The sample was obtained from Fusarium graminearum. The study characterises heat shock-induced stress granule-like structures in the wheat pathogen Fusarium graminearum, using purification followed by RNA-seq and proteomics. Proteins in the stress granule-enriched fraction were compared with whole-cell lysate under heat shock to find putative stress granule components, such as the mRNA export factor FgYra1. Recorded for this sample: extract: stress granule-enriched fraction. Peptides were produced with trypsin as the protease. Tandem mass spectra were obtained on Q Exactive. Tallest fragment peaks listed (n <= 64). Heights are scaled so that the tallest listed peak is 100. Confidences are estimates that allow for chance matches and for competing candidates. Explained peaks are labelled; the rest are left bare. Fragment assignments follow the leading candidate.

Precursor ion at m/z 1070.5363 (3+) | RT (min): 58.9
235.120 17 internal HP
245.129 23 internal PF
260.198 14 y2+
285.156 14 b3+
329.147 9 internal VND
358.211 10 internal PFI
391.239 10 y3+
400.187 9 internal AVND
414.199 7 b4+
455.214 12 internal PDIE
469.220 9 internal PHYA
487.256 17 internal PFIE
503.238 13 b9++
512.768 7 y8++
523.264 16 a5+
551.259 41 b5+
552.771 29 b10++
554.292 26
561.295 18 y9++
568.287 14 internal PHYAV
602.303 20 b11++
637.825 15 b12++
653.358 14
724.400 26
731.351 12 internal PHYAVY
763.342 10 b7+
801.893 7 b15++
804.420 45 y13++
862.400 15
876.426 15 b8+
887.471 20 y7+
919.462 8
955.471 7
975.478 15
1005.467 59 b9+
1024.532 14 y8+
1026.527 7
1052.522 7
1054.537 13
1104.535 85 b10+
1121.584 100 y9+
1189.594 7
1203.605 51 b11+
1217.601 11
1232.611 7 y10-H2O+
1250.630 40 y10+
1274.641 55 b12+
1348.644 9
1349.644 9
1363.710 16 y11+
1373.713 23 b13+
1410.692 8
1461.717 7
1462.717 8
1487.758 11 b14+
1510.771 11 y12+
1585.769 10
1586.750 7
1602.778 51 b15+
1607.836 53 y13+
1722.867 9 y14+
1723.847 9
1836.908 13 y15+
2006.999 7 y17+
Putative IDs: {"NAVEHPDIEVVAVNDPFIEPHYAVYMLK": 0.99}
Theoretical neutral mass: 3208.5903 Da
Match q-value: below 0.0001
Taxon: Gibberella zeae
Observed mass: 3208.587 Da
Order taken from the database: N1-V3, P6-D7, Y22-Y25, L27-K28